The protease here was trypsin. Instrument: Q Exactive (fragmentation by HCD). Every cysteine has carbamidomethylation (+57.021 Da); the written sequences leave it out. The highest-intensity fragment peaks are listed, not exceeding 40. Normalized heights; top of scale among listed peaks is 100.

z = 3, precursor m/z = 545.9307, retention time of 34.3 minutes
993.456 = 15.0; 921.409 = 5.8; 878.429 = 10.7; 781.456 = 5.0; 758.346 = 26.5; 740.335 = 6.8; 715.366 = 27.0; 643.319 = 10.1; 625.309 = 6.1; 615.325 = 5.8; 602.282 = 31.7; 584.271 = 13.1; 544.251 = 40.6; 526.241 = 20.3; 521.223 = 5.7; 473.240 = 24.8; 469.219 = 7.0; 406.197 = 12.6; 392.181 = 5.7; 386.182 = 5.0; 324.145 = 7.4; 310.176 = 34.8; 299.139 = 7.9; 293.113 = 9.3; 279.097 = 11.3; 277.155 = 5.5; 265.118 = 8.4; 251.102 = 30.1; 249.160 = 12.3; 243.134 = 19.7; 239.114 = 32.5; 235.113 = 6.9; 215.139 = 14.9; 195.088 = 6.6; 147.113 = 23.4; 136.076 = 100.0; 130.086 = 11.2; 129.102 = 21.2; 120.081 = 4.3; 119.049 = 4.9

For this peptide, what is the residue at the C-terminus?
K, lysine.

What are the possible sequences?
{"HTFTGVDYIEYYK": "confident"}

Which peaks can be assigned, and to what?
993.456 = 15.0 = y7; 921.409 = 5.8 = b8; 878.429 = 10.7 = y6; 781.456 = 5.0 = ?; 758.346 = 26.5 = b7; 740.335 = 6.8 = b7-H2O; 715.366 = 27.0 = y5; 643.319 = 10.1 = b6; 625.309 = 6.1 = b6-H2O; 615.325 = 5.8 = a6; 602.282 = 31.7 = y4; 584.271 = 13.1 = y4-H2O; 544.251 = 40.6 = b5; 526.241 = 20.3 = b5-H2O; 521.223 = 5.7 = int DYIE; 473.240 = 24.8 = y3; 469.219 = 7.0 = b4-H2O; 406.197 = 12.6 = int YIE; 392.181 = 5.7 = int DYI; 386.182 = 5.0 = b3; 324.145 = 7.4 = ?; 310.176 = 34.8 = y2; 299.139 = 7.9 = ?; 293.113 = 9.3 = int EY; 279.097 = 11.3 = int DY; 277.155 = 5.5 = int YI; 265.118 = 8.4 = int EY-CO; 251.102 = 30.1 = int DY-CO; 249.160 = 12.3 = int YI-CO; 243.134 = 19.7 = int IE; 239.114 = 32.5 = b2; 235.113 = 6.9 = b4-H2O++; 215.139 = 14.9 = int IE-CO; 195.088 = 6.6 = ?; 147.113 = 23.4 = y1; 136.076 = 100.0 = immonium Y; 130.086 = 11.2 = y1-NH3; 129.102 = 21.2 = y1-H2O; 120.081 = 4.3 = immonium F; 119.049 = 4.9 = ?

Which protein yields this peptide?
Coenzyme F420:L-glutamate ligase-like domain-containing protein (Cst_c10080, L7VNG7, Thermoclostridium stercorarium), residues 154 to 166.

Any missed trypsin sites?
It has none.

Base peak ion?
Peak at m/z 136.076, assigned immonium Y: the immonium ion of tyrosine.

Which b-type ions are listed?
b2, b3, b5, b6, b7 and b8.